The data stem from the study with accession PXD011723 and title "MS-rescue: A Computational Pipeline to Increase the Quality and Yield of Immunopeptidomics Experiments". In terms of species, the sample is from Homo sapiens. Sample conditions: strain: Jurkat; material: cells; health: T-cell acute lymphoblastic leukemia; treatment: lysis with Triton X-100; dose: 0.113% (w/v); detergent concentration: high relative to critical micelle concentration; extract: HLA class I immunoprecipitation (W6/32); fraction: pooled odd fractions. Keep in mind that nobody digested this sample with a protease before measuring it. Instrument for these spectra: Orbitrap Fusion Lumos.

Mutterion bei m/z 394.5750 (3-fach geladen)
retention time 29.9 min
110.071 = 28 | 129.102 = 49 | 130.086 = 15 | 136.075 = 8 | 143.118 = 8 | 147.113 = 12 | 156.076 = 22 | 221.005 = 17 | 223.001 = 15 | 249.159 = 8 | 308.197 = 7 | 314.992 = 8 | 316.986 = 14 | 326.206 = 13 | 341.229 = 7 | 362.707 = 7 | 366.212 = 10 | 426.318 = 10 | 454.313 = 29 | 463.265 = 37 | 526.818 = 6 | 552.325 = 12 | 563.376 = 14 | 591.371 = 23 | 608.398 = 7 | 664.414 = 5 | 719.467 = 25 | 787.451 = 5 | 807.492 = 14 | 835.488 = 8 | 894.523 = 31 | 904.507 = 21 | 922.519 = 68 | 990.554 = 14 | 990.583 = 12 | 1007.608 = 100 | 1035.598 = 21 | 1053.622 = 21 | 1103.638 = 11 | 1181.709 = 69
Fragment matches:
| m/z | ion |
|---|---|
| 110.071 | immonium H |
| 129.102 | b2^2 |
| 130.086 | y1-NH3 |
| 147.113 | y1 |
| 326.206 | b5^2 |
| 463.265 | y7^2 |
| 807.492 | b6 |
| 894.523 | a7 |
| 904.507 | b7-H2O |
| 922.519 | b7 |
| 1007.608 | a8 |
| 1035.598 | b8 |
| 1053.622 | y8 |
| 1181.709 | parent |
Interpretation: KKHKERDLK
Match confidence: 99%
Molecular formula: C51H92N18O14
Calculated mass: 1180.7040 Da
Precursor mass error: -0.7 ppm
Bond coverage: 6 of 8
Neutral mass: 1180.703 Da
Residues whose order the peaks leave open: H3-E5
Likely co-fragmented peptide: RLALHKPPLH, charge 3, m/z 394.58; its peaks: y1 156.076, b3 341.229, y3 366.212, b4 454.313, b5 591.371, b6 719.467